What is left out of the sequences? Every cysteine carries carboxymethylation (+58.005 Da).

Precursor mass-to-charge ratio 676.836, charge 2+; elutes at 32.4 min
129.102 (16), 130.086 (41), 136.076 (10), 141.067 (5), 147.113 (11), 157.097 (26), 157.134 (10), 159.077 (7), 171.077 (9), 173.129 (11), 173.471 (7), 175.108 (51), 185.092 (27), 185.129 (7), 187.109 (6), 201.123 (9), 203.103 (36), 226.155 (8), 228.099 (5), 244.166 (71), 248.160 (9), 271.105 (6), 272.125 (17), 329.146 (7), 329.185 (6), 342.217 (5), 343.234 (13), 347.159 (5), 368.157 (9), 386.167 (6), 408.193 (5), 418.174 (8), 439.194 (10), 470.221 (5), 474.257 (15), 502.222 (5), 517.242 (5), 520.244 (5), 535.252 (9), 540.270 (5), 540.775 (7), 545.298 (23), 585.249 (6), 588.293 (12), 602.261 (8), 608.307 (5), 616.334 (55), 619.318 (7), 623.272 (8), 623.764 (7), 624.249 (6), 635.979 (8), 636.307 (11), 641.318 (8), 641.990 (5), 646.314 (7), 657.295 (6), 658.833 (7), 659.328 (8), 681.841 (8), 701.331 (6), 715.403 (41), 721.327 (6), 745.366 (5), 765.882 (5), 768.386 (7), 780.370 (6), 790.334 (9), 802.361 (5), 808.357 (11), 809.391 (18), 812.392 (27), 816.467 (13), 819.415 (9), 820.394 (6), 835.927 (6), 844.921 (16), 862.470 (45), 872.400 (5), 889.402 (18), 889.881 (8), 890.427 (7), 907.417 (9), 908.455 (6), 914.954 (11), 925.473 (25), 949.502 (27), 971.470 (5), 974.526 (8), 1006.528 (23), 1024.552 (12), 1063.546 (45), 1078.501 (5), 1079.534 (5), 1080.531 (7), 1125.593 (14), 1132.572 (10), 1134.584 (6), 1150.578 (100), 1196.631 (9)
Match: TTSGGSFVASDVPK [secure, 99%]
PTMs: none | Chemical formula: C58H93N15O22 | Matched intensity: 51% | Cleavages seen: 11 of 13
Fragment matches:
129.102: y1-H2O
130.086: y1-NH3
141.067: int. AS-H2O
147.113: y1
159.077: int. AS
175.108: a2
185.092: b2-H2O
203.103: b2
226.155: y2-H2O
244.166: y2
272.125: b3-H2O
329.146: b4-H2O
343.234: y3
347.159: b4
386.167: b5-H2O
545.298: y5
616.334: y6
715.403: y7
862.470: y8
949.502: y9
1006.528: y10
1063.546: y11
1132.572: y12-H2O
1150.578: y12

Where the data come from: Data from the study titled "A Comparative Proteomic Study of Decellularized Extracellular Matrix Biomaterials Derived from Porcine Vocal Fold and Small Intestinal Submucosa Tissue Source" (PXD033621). This sample is of Sus scrofa origin. Sample conditions: material: vocal fold; treatment: decellularized. Proteins were digested with trypsin. The mass spectrometer was Orbitrap Fusion.